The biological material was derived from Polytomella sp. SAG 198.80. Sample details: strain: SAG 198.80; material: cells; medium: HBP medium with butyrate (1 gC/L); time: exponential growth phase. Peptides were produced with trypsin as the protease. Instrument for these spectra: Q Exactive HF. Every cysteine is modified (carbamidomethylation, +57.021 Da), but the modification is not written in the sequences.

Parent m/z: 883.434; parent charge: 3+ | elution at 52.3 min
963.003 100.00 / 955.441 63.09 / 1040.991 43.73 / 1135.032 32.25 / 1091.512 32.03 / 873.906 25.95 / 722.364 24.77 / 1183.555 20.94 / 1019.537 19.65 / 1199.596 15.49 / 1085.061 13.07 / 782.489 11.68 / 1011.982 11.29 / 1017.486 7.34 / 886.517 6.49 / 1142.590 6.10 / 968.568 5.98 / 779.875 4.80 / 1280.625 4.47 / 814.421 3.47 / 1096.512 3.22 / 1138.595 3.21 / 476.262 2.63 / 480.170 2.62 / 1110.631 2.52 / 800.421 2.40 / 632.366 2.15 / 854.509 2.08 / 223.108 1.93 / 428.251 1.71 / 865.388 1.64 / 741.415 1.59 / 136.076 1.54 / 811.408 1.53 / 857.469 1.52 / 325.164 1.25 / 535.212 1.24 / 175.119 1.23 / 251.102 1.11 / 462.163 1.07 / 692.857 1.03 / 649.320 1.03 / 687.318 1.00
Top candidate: SYNDMLPSILNNMGPDSLNQLRR - high
PTMs: none | Molecular formula: C111H182N34O37S2 | Calculated mass: 2647.2847 Da | Intensity explained: 36% | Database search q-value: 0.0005 | Protein: Nascent polypeptide-associated complex subunit beta (PPAR00522_LOCUS12989, A0A6U0WIK2) | Neutral mass: 2647.280 Da
Annotated peaks:
963.00,y17++
1019.54,y18++
1199.60,y21++
1085.06,y19++
886.52,y7
1142.59,y20++
814.42,y14++
1138.60,y10-NH3
480.17,b4
223.11,a2
428.25,int(SILN)
136.08,Imm-Y
175.12,y1
251.10,b2
462.16,b4-H2O